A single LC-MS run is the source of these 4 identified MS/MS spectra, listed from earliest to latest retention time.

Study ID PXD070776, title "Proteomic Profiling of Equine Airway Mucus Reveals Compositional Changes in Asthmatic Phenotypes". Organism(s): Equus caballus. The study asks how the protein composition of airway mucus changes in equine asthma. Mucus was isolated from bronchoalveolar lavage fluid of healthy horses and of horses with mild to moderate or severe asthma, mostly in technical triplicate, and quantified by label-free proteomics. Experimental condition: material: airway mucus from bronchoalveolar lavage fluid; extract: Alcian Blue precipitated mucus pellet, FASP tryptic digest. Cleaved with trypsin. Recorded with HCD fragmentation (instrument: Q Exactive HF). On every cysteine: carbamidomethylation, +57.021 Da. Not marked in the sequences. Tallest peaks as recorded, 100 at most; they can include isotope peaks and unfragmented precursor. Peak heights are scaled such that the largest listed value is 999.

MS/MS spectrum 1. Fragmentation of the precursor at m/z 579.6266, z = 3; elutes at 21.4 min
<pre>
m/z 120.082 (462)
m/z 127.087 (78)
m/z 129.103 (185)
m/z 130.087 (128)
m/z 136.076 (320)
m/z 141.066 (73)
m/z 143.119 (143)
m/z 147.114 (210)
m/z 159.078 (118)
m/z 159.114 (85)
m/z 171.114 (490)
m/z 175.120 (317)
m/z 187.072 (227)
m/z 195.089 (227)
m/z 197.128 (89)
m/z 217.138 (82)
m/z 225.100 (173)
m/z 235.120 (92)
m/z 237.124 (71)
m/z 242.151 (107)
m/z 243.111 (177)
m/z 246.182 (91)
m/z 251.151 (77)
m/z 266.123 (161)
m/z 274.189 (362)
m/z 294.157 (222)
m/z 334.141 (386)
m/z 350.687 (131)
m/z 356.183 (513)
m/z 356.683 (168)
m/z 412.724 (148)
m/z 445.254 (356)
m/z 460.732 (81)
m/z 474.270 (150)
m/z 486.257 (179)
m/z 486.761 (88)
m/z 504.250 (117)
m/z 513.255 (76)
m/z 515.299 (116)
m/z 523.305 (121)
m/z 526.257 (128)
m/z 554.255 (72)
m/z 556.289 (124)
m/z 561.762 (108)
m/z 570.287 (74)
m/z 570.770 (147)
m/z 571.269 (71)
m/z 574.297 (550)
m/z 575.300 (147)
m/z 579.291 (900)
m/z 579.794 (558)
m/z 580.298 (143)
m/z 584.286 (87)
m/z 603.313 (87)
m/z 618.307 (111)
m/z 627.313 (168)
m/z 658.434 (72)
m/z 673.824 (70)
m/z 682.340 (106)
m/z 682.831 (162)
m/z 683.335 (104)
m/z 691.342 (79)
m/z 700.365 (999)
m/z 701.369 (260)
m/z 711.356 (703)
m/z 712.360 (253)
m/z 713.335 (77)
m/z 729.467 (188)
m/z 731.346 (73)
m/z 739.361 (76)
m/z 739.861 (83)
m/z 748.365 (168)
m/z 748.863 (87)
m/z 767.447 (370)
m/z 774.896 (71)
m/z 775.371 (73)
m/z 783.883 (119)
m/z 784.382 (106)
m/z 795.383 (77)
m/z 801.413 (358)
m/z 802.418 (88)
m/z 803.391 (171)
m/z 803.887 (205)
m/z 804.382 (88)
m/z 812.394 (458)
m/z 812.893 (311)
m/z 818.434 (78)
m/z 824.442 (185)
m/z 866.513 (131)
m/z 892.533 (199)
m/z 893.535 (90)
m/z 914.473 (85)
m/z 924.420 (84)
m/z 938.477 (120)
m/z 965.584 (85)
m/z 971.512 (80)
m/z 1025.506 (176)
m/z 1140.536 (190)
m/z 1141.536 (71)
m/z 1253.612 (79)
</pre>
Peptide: LGANQLDSHTPEAEVR
Assignment confidence: very high
Explained peaks:
143.119	a2
171.114	b2
175.120	y1
242.151	b3
243.111	internal GAN
274.189	y2
350.687	y6^2
460.732	y8-H2O^2
474.270	y4
504.250	y9-H2O^2
513.255	y9^2
526.257	internal PEAEV
561.762	y10-H2O^2
570.770	y10^2
571.269	y10^2 13C
603.313	y5
618.307	y11-H2O^2
627.313	y11^2
682.340	y12-H2O^2
682.831	y12-NH3^2
683.335	y12-NH3^2 13C
691.342	y12^2
700.365	y6
701.369	y6 13C
739.361	y13-H2O^2
739.861	y13-H2O^2 13C
748.365	y13^2
748.863	y13^2 13C
775.371	y14-NH3^2
783.883	y14^2
784.382	y14^2 13C
801.413	y7
802.418	y7 13C
803.391	y15-H2O^2
803.887	y15-NH3^2
804.382	y15-NH3^2 13C
812.394	y15^2
812.893	y15^2 13C
938.477	y8
1025.506	y9
1140.536	y10
1141.536	y10 13C
1253.612	y11

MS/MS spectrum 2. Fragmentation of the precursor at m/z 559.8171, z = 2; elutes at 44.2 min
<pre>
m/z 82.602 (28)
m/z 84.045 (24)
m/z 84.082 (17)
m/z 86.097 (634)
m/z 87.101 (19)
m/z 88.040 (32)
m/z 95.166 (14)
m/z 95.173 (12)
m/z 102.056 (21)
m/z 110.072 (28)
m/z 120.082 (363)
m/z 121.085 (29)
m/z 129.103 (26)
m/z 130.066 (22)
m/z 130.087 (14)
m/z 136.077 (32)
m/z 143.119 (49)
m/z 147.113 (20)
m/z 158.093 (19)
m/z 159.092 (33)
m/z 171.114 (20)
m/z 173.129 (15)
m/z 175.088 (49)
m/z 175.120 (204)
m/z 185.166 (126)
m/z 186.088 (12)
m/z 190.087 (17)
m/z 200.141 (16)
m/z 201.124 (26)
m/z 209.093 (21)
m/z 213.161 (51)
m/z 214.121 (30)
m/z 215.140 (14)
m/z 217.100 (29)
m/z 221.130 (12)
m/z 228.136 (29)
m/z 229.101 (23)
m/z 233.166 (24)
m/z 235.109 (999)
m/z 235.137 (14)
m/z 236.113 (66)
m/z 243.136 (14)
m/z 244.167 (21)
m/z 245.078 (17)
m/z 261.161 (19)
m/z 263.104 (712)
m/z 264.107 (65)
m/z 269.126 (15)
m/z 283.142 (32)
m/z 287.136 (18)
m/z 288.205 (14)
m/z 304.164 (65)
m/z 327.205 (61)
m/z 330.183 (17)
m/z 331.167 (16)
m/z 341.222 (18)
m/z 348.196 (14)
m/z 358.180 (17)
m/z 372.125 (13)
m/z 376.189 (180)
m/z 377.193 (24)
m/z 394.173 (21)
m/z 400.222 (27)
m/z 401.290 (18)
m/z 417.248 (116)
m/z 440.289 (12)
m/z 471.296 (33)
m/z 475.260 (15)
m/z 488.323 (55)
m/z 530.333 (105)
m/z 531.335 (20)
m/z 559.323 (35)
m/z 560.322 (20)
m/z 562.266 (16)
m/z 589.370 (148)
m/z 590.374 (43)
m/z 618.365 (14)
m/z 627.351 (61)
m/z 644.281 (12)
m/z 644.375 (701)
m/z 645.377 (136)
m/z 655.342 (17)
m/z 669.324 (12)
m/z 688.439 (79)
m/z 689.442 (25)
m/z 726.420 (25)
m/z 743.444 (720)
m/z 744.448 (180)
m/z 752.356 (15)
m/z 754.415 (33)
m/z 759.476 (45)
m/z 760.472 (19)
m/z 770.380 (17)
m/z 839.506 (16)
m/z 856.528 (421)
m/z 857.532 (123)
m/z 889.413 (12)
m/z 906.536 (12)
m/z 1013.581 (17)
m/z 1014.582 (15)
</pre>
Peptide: DFLVNLLER
Assignment confidence: very high
Explained peaks:
84.045	imm(E-H2O)
86.097	imm(L/I)
87.101	imm(L/I) 13C
88.040	a1
102.056	imm(E)
120.082	imm(F)
121.085	imm(F) 13C
158.093	y1-NH3
175.120	y1
185.166	internal LV-CO
200.141	internal NL-CO
213.161	internal LV
214.121	internal VN
215.140	internal LE-CO
228.136	internal NL
233.166	internal FL-CO
235.109	a2
236.113	a2 13C
243.136	internal LE
261.161	internal FL
263.104	b2
264.107	b2 13C
287.136	y2-NH3
304.164	y2
327.205	internal LVN
341.222	internal NLL
348.196	a3
358.180	b3-H2O
376.189	b3
377.193	b3 13C
400.222	y3-NH3
417.248	y3
440.289	internal LVNL
475.260	b4
530.333	y4
531.335	y4 13C
627.351	y5-NH3
644.375	y5
645.377	y5 13C
726.420	y6-NH3
743.444	y6
744.448	y6 13C
839.506	y7-NH3
856.528	y7
857.532	y7 13C

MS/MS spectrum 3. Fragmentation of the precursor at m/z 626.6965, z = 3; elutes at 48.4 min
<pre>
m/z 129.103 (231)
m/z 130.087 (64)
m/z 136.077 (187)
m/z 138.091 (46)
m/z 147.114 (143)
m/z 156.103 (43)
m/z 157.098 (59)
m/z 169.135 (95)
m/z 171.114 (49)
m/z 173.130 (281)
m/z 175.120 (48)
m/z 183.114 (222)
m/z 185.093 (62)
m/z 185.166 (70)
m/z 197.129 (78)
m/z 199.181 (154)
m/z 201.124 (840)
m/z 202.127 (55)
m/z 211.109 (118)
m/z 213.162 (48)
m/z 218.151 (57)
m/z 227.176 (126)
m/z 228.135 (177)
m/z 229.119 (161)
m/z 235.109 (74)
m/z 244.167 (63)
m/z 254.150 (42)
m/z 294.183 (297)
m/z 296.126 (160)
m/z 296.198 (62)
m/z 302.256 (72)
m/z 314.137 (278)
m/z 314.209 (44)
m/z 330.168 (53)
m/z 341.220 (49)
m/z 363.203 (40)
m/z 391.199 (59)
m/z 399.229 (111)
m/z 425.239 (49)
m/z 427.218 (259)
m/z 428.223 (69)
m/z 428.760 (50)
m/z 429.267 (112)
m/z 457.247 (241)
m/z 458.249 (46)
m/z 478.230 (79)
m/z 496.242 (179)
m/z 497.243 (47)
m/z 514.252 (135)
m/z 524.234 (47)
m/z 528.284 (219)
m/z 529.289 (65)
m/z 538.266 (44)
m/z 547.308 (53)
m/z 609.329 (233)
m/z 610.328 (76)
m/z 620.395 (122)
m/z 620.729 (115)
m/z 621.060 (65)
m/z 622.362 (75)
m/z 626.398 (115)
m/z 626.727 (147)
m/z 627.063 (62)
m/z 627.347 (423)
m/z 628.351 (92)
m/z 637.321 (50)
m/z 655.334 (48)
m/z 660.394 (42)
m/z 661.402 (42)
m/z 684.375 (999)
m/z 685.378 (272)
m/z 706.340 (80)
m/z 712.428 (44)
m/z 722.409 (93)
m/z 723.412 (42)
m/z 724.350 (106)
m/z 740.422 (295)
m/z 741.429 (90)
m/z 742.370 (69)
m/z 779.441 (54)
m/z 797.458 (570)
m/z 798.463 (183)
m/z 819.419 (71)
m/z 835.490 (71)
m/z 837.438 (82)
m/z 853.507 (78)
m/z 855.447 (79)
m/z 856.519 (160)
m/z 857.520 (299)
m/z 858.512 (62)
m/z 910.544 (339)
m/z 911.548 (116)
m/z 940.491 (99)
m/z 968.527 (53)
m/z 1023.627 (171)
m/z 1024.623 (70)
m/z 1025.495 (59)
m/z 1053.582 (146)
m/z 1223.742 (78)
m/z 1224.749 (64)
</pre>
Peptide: EVPSEISILLLGVAYFK
Assignment confidence: very high
Explained peaks:
129.103	y1-H2O
130.087	y1-NH3
136.077	imm(Y)
147.114	y1
157.098	internal GV
169.135	internal VP-CO
171.114	internal LG
185.093	internal PS
197.129	internal VP
199.181	internal IL-CO
201.124	a2
202.127	a2 13C
211.109	b2-H2O
227.176	internal IL
228.135	internal GVA
229.119	b2
235.109	internal AY
294.183	y2
296.126	internal PSE-H2O
314.137	internal PSE
330.168	internal SEI
341.220	internal LGVA
391.199	internal GVAY
399.229	y7^2
427.218	internal PSEI
428.223	internal PSEI 13C
457.247	y3
458.249	y3 13C
514.252	internal PSEIS
524.234	b5-H2O
528.284	y4
529.289	y4 13C
637.321	b6-H2O
655.334	b6
684.375	y6
685.378	y6 13C
724.350	b7-H2O
742.370	b7
797.458	y7
798.463	y7 13C
837.438	b8-H2O
855.447	b8
910.544	y8
911.548	y8 13C
968.527	b9
1023.627	y9
1024.623	y9 13C
1223.742	y11
1224.749	y11 13C
Likely interfering peptide: TVLGNFSAFVAK, 2+, precursor 627.35. Ions: y2 218.151, b3 314.209, y6 622.362, y9 940.491, y10 1053.582

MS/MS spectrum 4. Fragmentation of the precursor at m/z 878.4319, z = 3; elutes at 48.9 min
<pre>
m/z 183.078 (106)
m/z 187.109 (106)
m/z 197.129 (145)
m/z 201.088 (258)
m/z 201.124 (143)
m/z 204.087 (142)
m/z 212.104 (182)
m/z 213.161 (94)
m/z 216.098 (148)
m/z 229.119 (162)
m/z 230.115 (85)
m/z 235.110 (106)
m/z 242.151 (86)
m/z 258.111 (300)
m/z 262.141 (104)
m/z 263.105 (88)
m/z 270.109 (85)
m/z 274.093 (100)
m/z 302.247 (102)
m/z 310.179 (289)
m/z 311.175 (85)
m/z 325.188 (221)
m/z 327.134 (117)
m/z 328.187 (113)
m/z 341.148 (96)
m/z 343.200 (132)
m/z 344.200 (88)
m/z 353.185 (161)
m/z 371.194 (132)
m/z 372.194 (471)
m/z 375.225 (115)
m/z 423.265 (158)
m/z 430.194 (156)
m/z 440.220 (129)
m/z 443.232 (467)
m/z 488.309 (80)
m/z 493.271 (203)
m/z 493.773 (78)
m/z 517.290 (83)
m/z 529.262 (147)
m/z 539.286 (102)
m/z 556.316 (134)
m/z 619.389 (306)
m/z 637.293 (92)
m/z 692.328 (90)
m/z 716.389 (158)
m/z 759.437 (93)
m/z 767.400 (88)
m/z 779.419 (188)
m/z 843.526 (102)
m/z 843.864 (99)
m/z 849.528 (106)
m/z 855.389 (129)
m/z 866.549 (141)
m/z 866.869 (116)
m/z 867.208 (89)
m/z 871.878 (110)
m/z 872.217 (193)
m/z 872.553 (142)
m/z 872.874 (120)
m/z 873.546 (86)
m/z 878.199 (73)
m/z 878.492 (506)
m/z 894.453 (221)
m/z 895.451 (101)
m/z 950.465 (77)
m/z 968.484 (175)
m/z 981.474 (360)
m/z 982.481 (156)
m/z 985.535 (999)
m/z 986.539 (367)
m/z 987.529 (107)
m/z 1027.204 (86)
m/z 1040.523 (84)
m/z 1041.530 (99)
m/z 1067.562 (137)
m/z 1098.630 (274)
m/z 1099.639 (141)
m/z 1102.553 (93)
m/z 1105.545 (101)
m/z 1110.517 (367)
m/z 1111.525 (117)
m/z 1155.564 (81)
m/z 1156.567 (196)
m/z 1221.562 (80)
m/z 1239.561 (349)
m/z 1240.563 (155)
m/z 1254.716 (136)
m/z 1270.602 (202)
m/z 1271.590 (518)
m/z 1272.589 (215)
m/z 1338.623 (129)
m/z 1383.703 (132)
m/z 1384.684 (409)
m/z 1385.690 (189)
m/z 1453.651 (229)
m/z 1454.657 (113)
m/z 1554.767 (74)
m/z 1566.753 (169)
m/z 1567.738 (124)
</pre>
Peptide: AESAAVYYLVLDVEESDCPVLYK
Assignment confidence: very high
Explained peaks:
183.078	b2-H2O
201.088	b2
212.104	internal SAA-H2O
230.115	internal SAA
242.151	internal AAV
270.109	b3-H2O
310.179	y2
328.187	internal VLD
341.148	b4-H2O
423.265	y3
430.194	b5
440.220	internal YYL
529.262	b6
539.286	internal VYYL
619.389	y5
692.328	b7
779.419	y6
855.389	b8
894.453	y7
895.451	y7 13C
950.465	b9-H2O
968.484	b9
981.474	y8
982.481	y8 13C
1067.562	b10
1102.553	y18^2
1110.517	y9
1111.525	y9 13C
1221.562	y10-H2O
1239.561	y10
1240.563	y10 13C
1338.623	y11
1453.651	y12
1454.657	y12 13C
1566.753	y13